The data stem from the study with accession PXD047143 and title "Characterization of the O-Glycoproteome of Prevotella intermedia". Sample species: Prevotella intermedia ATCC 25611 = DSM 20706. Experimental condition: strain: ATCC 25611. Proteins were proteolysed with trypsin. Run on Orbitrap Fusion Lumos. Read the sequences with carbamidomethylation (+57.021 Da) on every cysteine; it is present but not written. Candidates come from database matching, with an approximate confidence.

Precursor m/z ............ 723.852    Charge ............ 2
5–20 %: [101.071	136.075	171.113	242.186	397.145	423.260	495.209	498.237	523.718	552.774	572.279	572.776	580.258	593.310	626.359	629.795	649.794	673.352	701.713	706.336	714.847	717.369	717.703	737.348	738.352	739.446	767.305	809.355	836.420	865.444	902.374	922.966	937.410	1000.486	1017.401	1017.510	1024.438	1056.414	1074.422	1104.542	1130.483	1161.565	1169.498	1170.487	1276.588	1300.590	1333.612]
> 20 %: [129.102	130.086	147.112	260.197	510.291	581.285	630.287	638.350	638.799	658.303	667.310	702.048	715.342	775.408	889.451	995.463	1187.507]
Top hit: LGN(deam)GSQNHQSYLK, probability 99%
Mods: deamidation on N3
Formula: C61H95N19O22
Intensity explained: 79%
Cleavages seen: 12 of 12
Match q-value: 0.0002
Observed mass: 1445.689 Da
Residues whose order the peaks leave open: none
Interpreted peaks:
imm(Q)	101.071
y1-18	129.102
y1-17	130.086
imm(Y)	136.075
y1	147.112
b2	171.113
y2-18	242.186
y2	260.197
y3	423.260
y4	510.291
y9^2	552.774
y10-18^2	572.279
y10-17^2	572.776
y10^2	581.285
y11-18^2	629.795
y11-17^2	630.287
y5	638.350
y11^2	638.799
y12-18^2	658.303
y12^2	667.310
precursor-18^2	714.847
precursor-17^2	715.342
y6	775.408
b8	809.355
y7	889.451
b9	937.410
y8-17	1000.486
y8	1017.510
b10	1024.438
y9	1104.542
y10	1161.565
b11-18	1169.498
b11-17	1170.487
b11	1187.507
y11	1276.588
b12	1300.590
y12	1333.612